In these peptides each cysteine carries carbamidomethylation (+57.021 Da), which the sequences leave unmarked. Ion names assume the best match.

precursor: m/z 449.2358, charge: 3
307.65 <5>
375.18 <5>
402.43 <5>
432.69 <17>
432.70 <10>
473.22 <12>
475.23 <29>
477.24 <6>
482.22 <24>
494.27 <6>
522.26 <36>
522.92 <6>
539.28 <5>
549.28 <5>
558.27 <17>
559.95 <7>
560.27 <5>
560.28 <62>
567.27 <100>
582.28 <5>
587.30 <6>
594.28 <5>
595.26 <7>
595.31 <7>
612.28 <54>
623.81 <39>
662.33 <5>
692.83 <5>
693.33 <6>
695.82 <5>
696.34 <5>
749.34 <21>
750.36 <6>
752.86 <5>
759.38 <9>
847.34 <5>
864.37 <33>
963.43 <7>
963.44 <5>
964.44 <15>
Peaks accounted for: 475.23 is y4, 612.28 is y5 +H, 749.34 is y6 +H, 375.18 is y6²⁺, 864.37 is y7 +D, 432.69 is y7²⁺, 963.44 is y8 +V, 482.22 is y8²⁺, 567.27 is y10²⁺ +GL, 623.81 is y11²⁺ +L, 594.28 is y5-H2O, 595.26 is y5-NH3, 847.34 is y7-NH3, 473.22 is y8-H2O²⁺, 558.27 is y10-H2O²⁺
First choice: VLGLVDHHGNER (confidence 99%)
PTMs: none | Calculated mass: 1344.6898 Da | Mass error: -3.2 ppm | Backbone bonds with an ion: 7 of 11 | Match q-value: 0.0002 | Taxon: Candidatus Lokiarchaeum | Order not fixed by the main ion series: G3-L4, G9-R12

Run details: Sample from Candidatus Lokiarchaeum ossiferum. Recorded for this sample: material: formaldehyde-crosslinked cell lysate; treatment: IgG beads (control); extract: immunoprecipitation, on-bead digest. Enzyme used for proteolysis: trypsin. What were the spectra measured on? timsTOF HT.